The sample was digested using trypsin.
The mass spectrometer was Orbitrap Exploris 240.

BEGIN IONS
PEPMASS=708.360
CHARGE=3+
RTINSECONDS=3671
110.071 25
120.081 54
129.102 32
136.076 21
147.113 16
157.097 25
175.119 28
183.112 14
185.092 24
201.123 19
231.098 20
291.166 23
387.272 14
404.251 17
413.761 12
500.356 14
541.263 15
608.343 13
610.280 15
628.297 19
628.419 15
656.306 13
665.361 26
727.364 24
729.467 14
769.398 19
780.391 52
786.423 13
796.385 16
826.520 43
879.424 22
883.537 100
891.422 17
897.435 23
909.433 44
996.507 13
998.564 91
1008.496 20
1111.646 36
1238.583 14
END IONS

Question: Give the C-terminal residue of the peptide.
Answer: Residue: lysine (K).

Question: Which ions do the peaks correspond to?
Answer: {"120.081": "b2-H2O^2", "129.102": "y1-H2O", "147.113": "y1", "291.166": "y3", "404.251": "y4", "608.343": "y6", "656.306": "b6-NH3", "665.361": "y7", "769.398": "b7-NH3", "780.391": "y8", "786.423": "b7", "891.422": "y9-H2O", "909.433": "y9", "1008.496": "y10", "1238.583": "y12"}

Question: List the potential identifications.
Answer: QKGPDFLVTEVEN[Deamidated]GGFLGSK
Certainty: almost certain

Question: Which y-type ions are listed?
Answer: y1, y3, y4, y6, y7, y8, y9, y10 and y12.

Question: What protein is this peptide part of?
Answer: Pyruvate kinase PKM (PKM, P11974), residues 187 to 206 (not unique: other genes encoding it, 5).

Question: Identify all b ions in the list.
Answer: b7.